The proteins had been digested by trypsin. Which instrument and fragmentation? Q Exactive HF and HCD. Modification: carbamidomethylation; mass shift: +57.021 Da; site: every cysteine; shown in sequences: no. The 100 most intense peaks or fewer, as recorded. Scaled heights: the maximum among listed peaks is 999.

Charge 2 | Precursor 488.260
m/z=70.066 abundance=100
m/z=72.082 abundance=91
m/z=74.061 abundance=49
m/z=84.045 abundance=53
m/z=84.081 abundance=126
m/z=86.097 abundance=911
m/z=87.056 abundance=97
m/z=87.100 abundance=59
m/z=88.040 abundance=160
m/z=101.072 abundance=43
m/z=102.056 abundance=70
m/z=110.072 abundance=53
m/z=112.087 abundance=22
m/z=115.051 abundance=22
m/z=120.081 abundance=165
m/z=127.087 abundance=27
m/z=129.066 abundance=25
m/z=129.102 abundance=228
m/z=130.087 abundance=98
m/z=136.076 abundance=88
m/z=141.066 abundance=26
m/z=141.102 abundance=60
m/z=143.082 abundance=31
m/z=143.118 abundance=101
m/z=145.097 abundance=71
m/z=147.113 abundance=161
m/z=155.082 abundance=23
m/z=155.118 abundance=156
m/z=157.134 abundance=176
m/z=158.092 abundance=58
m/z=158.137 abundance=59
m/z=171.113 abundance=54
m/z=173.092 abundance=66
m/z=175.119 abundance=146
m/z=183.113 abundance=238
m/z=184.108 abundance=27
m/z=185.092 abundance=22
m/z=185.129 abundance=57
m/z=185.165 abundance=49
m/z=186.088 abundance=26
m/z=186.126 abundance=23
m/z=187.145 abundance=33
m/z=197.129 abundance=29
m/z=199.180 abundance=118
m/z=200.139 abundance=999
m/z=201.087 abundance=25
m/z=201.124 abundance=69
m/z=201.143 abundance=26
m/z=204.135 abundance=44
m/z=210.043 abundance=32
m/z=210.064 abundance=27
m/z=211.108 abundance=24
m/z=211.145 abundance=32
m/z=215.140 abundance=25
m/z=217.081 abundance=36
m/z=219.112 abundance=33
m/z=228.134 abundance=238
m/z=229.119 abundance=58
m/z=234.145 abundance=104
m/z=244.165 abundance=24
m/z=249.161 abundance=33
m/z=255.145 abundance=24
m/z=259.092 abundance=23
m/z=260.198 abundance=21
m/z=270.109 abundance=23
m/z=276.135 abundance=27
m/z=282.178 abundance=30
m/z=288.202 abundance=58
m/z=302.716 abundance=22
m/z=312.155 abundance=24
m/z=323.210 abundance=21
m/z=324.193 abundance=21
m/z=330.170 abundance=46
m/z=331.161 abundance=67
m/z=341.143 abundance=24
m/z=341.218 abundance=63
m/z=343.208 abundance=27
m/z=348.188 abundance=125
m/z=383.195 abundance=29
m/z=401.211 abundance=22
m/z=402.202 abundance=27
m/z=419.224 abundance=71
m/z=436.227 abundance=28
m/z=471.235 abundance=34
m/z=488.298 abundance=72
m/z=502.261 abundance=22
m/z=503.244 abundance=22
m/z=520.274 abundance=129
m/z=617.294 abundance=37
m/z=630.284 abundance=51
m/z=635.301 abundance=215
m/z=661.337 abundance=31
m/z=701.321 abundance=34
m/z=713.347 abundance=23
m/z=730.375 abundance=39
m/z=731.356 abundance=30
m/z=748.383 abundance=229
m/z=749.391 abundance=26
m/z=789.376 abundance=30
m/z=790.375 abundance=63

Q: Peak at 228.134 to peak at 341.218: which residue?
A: The spacing of 113.084 matches leucine or isoleucine (L/I), whose residue mass is 113.084.

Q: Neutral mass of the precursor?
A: Computed: 974.505 Da. Method: (m/z − 1.00728) × 2.

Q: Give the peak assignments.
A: 147.113 is y1, 234.145 is y2, 348.188 is y3, 419.224 is y4, 520.274 is y5, 635.301 is y6, 748.383 is y7, 228.134 is b2, 341.218 is b3, 129.102 is y1-H2O, 130.087 is y1-NH3, 331.161 is y3-NH3, 401.211 is y4-H2O, 402.202 is y4-NH3, 502.261 is y5-H2O, 503.244 is y5-NH3, 617.294 is y6-H2O, 730.375 is y7-H2O, 731.356 is y7-NH3, 211.108 is b2-NH3, 323.210 is b3-H2O, 324.193 is b3-NH3, 87.056 is a1, 200.139 is a2, 145.097 is TA-CO internal, 155.082 is TA-H2O internal, 158.092 is AN-CO internal, 173.092 is TA internal, 186.088 is AN internal, 201.124 is LD-CO internal, 217.081 is DT internal, 229.119 is LD internal, 74.061 is T immonium, 84.081 is K-NH3 immonium, 86.097 is L/I immonium, 88.040 is D immonium, 87.100 is L/I immonium isotope, 201.143 is a2 isotope, 749.391 is y7 isotope

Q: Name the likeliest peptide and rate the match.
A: NLLDTANSK (very strong, 99%)

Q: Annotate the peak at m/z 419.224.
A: mz=419.224; ion=y4; description=the last 4 residues (ANSK), charge 1+

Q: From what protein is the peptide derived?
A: AMPK1_CBM domain-containing protein (CELE_F46H5.7, H2L049, Caenorhabditis elegans), residues 413 to 421.

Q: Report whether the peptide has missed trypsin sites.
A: The peptide contains none.

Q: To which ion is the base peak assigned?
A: For m/z 200.139, the assignment is a2: the first 2 residues (NL), charge 1+, minus CO.